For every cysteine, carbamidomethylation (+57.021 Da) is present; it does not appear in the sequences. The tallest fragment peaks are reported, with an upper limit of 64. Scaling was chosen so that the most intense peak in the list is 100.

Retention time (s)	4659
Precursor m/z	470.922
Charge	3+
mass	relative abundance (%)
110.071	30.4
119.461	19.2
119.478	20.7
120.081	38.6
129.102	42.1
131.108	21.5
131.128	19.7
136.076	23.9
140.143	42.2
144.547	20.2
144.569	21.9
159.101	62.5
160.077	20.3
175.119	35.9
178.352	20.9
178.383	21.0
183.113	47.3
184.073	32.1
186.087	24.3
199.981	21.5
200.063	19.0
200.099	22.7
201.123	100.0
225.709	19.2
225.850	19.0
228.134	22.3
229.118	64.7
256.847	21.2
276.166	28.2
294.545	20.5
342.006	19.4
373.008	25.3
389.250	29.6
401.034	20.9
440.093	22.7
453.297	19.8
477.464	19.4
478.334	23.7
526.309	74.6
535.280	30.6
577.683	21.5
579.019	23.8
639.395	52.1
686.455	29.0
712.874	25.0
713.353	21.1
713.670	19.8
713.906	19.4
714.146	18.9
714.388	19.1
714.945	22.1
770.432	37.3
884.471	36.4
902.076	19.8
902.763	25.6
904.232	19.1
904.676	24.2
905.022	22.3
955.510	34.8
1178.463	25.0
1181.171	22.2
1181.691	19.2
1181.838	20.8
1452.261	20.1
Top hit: IDLNANMLHITR (high)
Mods: none | Elemental formula: C60H103N19O18S | Monoisotopic mass: 1409.7449 Da | Cleavages seen: 10 of 11 | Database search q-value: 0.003 | Source protein: Eukaryotic translation initiation factor 3 subunit E (INT6, A0A0F7SUJ9) | Protein positions: 418-429 | Precursor neutral mass: 1409.744 Da
Annotation:
mz,ion
110.07,immonium H
175.12,y1
201.12,a2
229.12,b2
276.17,y2
389.25,y3
526.31,y4
535.28,y9(2+)
639.40,y5
770.43,y6
884.47,y7
955.51,y8

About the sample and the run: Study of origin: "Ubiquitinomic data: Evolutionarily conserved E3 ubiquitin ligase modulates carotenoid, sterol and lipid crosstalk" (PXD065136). Derived from Phaffia rhodozyma. The sample: strain: CBS 6938; material: cells; time: 12 h culture; extract: K-ε-GG ubiquitin remnant peptide enrichment. The enzyme used for digestion was trypsin. Instrument = Q Exactive HF-X; fragmentation = HCD.